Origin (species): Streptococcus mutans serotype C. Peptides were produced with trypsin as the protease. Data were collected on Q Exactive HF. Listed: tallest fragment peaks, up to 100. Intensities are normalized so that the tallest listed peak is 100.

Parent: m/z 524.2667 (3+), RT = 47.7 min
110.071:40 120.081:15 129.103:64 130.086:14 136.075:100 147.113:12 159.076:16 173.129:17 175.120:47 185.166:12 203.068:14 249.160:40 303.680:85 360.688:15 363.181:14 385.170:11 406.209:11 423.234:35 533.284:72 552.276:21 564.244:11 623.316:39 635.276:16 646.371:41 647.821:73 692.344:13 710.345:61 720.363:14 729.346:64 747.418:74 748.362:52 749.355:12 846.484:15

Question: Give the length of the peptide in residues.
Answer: Number of residues: 13.

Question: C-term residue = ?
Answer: Arginine (R)

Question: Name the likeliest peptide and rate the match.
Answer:
1. LYGREEISAETFR, probability 99%

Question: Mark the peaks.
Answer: 120.081 Imm-F, 136.075 Imm-Y, 159.076 internal SA, 175.120 y1, 249.160 a2, 406.209 y3-17, 423.234 y3, 552.276 y4, 623.316 y5, 647.821 y11^2+, 710.345 y6, 720.363 a6, 729.346 y12^2+, 748.362 b6
Likely co-fragmented peptide: SDVTIAVGMR (2+), giving 203.068 b2, 363.181 y3, 533.284 y5, 646.371 y6, 747.418 y7, 846.484 y8